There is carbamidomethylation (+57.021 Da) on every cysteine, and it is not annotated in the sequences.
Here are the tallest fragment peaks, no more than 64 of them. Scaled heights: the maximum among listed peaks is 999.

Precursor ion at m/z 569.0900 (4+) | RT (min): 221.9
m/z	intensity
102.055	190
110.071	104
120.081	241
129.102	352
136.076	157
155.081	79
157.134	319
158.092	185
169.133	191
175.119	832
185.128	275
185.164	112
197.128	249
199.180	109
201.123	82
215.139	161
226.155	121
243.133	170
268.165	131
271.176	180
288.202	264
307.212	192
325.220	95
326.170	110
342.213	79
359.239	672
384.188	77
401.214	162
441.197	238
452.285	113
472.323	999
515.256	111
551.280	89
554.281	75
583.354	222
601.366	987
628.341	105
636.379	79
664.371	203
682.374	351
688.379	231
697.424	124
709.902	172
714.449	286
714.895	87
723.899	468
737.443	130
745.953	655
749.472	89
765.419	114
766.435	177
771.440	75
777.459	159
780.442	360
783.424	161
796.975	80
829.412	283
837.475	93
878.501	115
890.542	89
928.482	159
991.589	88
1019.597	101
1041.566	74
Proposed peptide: KPVEDITPPRLEALLELALR (prob. 0.90)
Modified residues: none
Formula: C103H177N27O30
Theoretical neutral mass: 2272.3155 Da
Error: +6.8 ppm
Source protein: Gamma-tubulin complex component 2 (TUBGCP2, Q9BSJ2)
Protein's organism: Homo sapiens
Peak annotations: 472.323 [y4] | 601.366 [y5] | 175.119 [y1] | 359.239 [y3] | 745.953 [y13++] | 723.899 [b13++] | 780.442 [b14++] | 682.374 [b6] | 714.449 [y6] | 288.202 [y2] | 197.128 [int. PV] | 441.197 [int. PVED] | 688.379 [b12++] | 583.354 [y5-H2O] | 664.371 [b6-H2O] | 307.212 [b3-H2O] | 169.133 [int. PV-CO] | 102.055 [immonium E] | 158.092 [y1-NH3] | 271.176 [y2-NH3] | 243.133 [int. LE] | 215.139 [int. IT] | 783.424 [b7] | 737.443 [y13-NH3++] | 697.424 [y12++] | 226.155 [b2] | 765.419 [b7-H2O] | 326.170 [int. PVE] | 325.220 [b3] | 551.280 [b5-H2O] | 714.895 [b13-H2O++] | 342.213 [y3-NH3] | 554.281 [int. PVEDI] | 771.440 [b14-H2O++]
Likely also present: IAIPGLAGAGNSVLLVSNLNPER, charge 4, m/z 569.57; its peaks: 185.128 [b2] | 401.214 [y3] | 452.285 [b5] | 515.256 [y4] | 628.341 [y5] | 829.412 [y7] | 928.482 [y8] | 1041.566 [y9]

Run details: Species: Homo sapiens. Protease: trypsin. Ion dissociation was performed by HCD.